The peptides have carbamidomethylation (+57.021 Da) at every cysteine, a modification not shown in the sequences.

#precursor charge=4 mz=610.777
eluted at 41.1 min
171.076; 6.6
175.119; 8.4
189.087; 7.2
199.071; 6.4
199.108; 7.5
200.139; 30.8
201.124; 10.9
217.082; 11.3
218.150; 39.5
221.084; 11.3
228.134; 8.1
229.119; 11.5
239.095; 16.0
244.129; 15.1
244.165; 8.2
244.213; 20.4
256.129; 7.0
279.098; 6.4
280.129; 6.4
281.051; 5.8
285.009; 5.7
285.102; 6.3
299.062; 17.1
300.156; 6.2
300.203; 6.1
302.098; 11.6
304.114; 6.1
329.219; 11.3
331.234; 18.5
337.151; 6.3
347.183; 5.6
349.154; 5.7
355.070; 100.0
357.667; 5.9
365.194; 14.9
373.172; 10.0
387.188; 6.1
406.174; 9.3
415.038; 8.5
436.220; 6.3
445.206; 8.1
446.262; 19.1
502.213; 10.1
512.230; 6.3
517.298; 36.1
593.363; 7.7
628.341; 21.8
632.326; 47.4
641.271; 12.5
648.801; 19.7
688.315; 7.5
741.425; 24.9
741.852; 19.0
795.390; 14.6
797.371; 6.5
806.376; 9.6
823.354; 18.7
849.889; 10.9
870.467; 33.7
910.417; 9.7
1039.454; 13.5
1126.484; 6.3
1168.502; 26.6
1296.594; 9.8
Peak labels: 218.150 -> y2; 331.234 -> y3; 446.262 -> y4; 517.298 -> y5; 632.326 -> y6; 795.390 -> y7; 910.417 -> y8; 1039.454 -> y9; 1168.502 -> y10; 1296.594 -> y11; 648.801 -> y11²⁺; 741.852 -> y13²⁺; 806.376 -> y14²⁺; 849.889 -> y15²⁺; 228.134 -> b2; 365.194 -> b3; 512.230 -> b4; 641.271 -> b5; 823.354 -> b14²⁺; 201.124 -> y2-NH3; 797.371 -> y14-H2O²⁺; 347.183 -> b3-H2O; 406.174 -> b7-H2O²⁺; 1126.484 -> b10-H2O; 200.139 -> a2; 171.076 -> int TS-H2O; 189.087 -> int TS; 199.071 -> int SE-H2O; 217.082 -> int SE; 229.119 -> int DI; 279.098 -> int DY; 285.102 -> int HM[+15.9949]; 300.156 -> int ADI; 302.098 -> int DAD; 304.114 -> int SES; 387.188 -> int KEE; 502.213 -> int KEED
Interpretation: NLHM[+15.9949]ETSESVKEEDYDADIAK, 99%
Molecular formula: C101H158N26O42S | Theoretical neutral mass: 2439.0748 Da | Cleavages seen: 17 of 20 | Source protein: Transmembrane protein (EHI_153160, C4LSA8) | Species: Entamoeba histolytica | Neutral mass: 2439.079 Da | Order not shown by the fragments: N1-L2, S9-V10, A20-K21

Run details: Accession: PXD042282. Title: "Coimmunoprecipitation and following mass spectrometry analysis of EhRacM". Species: Entamoeba histolytica HM-1:IMSS. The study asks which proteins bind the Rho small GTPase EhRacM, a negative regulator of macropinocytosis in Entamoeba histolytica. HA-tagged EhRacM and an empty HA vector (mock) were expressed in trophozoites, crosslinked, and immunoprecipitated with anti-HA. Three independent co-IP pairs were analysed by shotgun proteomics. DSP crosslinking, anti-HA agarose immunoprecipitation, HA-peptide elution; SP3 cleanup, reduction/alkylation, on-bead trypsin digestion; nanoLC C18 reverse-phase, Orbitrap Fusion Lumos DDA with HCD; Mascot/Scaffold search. Recorded for this sample: strain: HM-1:IMSS; material: trophozoites; genotype: HA-EhRacM overexpression; treatment: DSP crosslinking; medium: BIS medium; extract: anti-HA co-immunoprecipitation eluate. Protease used: trypsin. Data were collected on Orbitrap Fusion Lumos.